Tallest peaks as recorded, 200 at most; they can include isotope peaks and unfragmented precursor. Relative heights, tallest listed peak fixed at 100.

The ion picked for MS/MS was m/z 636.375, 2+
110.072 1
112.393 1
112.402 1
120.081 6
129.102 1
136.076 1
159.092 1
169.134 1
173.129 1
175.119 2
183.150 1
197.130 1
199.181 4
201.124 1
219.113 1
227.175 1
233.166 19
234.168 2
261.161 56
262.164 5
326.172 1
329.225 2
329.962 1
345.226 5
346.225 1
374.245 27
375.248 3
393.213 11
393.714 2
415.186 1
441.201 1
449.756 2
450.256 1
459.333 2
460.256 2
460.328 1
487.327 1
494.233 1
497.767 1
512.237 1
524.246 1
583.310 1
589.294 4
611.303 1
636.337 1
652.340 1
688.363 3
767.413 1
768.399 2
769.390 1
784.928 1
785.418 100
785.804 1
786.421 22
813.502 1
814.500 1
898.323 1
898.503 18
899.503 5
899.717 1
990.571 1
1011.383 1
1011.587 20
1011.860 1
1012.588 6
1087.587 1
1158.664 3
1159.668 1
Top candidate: IFIIPVEDAVR [99%]
PTMs: none; Formula: C60H98N14O16; Calculated mass: 1270.7285 Da; Cleavages seen: 9 of 10; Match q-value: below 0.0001
Peak labels: 120.08 is imm(F), 169.13 is int. PV-28, 175.12 is y1, 197.13 is int. PV, 199.18 is int. II-28, 227.18 is int. II, 233.17 is a2, 234.17 is a2 iso1, 261.16 is b2, 262.16 is b2 iso1, 326.17 is int. PVE, 345.23 is y3, 374.25 is b3, 375.25 is b3 iso1, 393.21 is y7(2+), 393.71 is y7(2+) iso1, 415.19 is int. VEDA, 441.20 is int. PVED, 449.76 is y8(2+), 450.26 is y8(2+) iso1, 459.33 is a4, 460.26 is y4, 487.33 is b4, 512.24 is int. PVEDA, 589.29 is y5, 611.30 is int. PVEDAV, 688.36 is y6, 767.41 is y7-18, 768.40 is y7-17, 785.42 is y7, 786.42 is y7 iso1, 898.50 is y8, 899.50 is y8 iso1, 1011.59 is y9, 1012.59 is y9 iso1, 1158.66 is y10, 1159.67 is y10 iso1

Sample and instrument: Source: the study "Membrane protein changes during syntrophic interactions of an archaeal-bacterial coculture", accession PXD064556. The study's record names Nitratidesulfovibrio vulgaris str. Hildenborough and Methanococcus maripaludis S2. The sample: material: whole cells; medium: CCMA medium, anaerobic, 37 °C; time: stationary phase. Protease: trypsin. Spectra from Orbitrap Exploris 480, fragmentation method HCD.